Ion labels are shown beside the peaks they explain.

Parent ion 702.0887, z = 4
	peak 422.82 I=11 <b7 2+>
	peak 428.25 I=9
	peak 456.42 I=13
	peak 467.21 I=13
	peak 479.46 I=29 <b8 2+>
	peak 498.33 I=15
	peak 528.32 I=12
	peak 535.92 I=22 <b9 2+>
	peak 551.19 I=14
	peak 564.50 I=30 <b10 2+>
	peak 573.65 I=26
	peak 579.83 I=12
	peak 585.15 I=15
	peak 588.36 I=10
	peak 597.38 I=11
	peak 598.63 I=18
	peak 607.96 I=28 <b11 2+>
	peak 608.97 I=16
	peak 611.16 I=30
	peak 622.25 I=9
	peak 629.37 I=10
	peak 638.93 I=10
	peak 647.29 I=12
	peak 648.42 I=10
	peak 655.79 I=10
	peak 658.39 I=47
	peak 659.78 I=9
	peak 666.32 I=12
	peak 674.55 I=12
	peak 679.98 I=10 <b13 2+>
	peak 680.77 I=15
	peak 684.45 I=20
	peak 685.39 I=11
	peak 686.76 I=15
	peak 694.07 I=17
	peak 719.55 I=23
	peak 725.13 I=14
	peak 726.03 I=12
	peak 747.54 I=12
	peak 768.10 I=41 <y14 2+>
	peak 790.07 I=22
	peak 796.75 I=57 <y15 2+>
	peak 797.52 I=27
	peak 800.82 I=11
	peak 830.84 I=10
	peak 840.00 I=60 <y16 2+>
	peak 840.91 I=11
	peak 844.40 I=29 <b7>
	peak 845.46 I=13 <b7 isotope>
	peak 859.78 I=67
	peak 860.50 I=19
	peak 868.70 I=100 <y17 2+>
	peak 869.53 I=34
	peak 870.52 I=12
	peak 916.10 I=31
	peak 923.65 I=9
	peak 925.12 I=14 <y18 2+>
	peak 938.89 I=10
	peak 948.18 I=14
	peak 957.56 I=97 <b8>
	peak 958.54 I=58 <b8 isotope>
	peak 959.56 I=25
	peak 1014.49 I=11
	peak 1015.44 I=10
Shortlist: {"MEHFDIAIIGSGSGNTIPGDEFADRR": 0.90}
PTMs: none; Theoretical neutral mass: 2804.3188 Da; Bond coverage: 7 of 25; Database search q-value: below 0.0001; Precursor neutral mass: 2804.326 Da; Stretches of unproven order: M1-A7, G14-R26

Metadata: Organism: Cutibacterium granulosum DSM 20700. The sample was digested using trypsin. Fragment spectra were generated by CID and measured on Orbitrap Fusion Lumos. MS2 resolution: low (0.5 m/z tolerance).